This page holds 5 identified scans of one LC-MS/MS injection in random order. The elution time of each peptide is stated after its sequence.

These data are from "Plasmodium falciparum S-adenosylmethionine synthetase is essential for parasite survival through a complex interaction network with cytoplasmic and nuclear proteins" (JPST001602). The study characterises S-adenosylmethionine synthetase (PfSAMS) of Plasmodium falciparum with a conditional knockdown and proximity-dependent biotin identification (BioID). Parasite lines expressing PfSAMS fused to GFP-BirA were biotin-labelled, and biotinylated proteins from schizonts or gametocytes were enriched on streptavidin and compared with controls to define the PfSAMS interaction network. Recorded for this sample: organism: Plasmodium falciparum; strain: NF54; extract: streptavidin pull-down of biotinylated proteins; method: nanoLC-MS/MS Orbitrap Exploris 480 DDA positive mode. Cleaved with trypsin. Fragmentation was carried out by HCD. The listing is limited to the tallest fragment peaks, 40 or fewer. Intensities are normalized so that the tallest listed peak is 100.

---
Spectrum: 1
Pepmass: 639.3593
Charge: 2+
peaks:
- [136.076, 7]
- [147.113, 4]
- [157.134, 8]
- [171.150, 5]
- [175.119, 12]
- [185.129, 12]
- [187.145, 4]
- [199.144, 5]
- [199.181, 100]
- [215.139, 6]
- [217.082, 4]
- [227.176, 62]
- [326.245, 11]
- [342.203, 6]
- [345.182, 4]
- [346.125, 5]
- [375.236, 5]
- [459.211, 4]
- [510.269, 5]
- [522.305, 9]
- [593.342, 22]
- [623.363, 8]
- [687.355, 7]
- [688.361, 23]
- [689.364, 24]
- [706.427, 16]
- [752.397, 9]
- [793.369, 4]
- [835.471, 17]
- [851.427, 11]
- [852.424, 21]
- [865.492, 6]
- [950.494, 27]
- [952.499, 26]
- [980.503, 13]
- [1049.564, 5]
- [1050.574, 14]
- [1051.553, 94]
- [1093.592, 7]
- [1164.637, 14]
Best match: ILTDEIAFSLR, near certain
Labelled peaks:
- int IA-CO, 157.134
- y1, 175.119
- int IA, 185.129
- int LT-CO, 187.145
- a2, 199.181
- int LT, 215.139
- int TD, 217.082
- b2, 227.176
- int TDE, 346.125
- y3, 375.236
- int LTDE, 459.211
- y4, 522.305
- y5, 593.342
- y6, 706.427
- y7, 835.471
- y8, 950.494
- y9, 1051.553
- y10, 1164.637
tR = 36.1 min

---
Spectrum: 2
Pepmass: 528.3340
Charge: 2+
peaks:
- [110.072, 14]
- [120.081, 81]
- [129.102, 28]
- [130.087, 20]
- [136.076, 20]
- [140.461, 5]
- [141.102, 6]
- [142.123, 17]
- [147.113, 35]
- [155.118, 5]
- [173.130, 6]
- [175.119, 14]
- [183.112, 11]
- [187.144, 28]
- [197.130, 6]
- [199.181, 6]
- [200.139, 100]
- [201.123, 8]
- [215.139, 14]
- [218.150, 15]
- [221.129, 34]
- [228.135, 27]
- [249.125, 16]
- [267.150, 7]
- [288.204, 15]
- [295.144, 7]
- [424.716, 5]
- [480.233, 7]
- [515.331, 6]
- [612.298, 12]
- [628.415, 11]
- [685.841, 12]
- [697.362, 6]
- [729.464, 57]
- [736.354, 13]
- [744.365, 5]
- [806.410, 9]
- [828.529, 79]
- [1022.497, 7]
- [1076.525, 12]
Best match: NIVTINLIR, near certain
Labelled peaks:
- y1, 175.119
- a2, 200.139
- b2, 228.135
- y2, 288.204
- y4, 515.331
- y5, 628.415
- y6, 729.464
- y7, 828.529
tR = 33.8 min

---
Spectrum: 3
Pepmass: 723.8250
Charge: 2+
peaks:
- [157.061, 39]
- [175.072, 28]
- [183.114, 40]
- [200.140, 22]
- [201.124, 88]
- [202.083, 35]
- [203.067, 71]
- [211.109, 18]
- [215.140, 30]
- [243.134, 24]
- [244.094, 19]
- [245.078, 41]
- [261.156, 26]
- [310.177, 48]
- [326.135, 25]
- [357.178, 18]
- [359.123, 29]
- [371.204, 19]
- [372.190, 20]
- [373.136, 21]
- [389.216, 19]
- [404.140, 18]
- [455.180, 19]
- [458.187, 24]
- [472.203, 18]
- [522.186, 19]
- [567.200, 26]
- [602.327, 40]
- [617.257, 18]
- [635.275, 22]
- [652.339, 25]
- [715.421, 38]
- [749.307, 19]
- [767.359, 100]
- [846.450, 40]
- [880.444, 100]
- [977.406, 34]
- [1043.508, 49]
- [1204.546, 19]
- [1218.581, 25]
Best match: SDSNYIDENVYK, near certain
Labelled peaks:
- a2, 175.072
- b2, 203.067
- y2, 310.177
- int DEN, 359.123
- b4, 404.140
- int DENV, 458.187
- int IDEN, 472.203
- b5, 567.200
- y6, 767.359
- y7, 880.444
- y8, 1043.508
tR = 22.6 min

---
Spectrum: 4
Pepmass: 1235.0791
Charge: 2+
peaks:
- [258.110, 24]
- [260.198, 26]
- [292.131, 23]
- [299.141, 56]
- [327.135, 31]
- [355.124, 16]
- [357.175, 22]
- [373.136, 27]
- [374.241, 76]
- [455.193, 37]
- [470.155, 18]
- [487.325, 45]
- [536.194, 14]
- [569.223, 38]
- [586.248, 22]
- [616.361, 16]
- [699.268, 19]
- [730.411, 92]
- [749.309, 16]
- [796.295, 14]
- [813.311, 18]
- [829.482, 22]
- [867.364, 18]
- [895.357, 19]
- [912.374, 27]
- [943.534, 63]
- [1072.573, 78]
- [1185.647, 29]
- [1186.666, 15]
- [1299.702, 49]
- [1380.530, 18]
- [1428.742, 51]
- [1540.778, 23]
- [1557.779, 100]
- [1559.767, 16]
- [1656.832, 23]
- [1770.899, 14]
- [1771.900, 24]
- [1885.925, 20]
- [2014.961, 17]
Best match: YYQEDNVEENIENVNEINIK, near certain
Labelled peaks:
- int QE, 258.110
- y2, 260.198
- int YQ, 292.131
- a2, 299.141
- b2, 327.135
- int QED-H2O, 355.124
- int ENI, 357.175
- int QED, 373.136
- y3, 374.241
- b3, 455.193
- y4, 487.325
- y5, 616.361
- b5, 699.268
- y6, 730.411
- b6, 813.311
- y7, 829.482
- b7-NH3, 895.357
- b7, 912.374
- y8, 943.534
- y9, 1072.573
- y10, 1185.647
- y11, 1299.702
- y12, 1428.742
- y13-NH3, 1540.778
- y13, 1557.779
- y14, 1656.832
- y15, 1770.899
- y15 13C, 1771.900
- y16, 1885.925
- y17, 2014.961
tR = 30.6 min

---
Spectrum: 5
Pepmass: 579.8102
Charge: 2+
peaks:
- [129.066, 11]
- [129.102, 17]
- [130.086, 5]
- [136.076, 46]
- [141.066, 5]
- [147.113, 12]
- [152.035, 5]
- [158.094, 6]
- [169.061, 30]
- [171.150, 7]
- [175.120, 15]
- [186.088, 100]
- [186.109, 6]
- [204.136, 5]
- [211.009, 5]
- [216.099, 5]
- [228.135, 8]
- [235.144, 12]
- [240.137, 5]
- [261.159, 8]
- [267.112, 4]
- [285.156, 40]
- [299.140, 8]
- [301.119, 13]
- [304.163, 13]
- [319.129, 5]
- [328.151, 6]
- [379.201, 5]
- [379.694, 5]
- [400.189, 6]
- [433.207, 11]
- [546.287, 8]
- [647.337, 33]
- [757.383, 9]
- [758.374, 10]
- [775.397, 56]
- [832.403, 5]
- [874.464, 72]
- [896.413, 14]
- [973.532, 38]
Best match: GQVVQTLEER, near certain
Labelled peaks:
- a2, 158.094
- b2-NH3, 169.061
- y1, 175.120
- b2, 186.088
- int QV, 228.135
- b3, 285.156
- y2, 304.163
- y3, 433.207
- y4, 546.287
- y5, 647.337
- y6-H2O, 757.383
- y6-NH3, 758.374
- y6, 775.397
- y7, 874.464
- y8, 973.532
tR = 20.8 min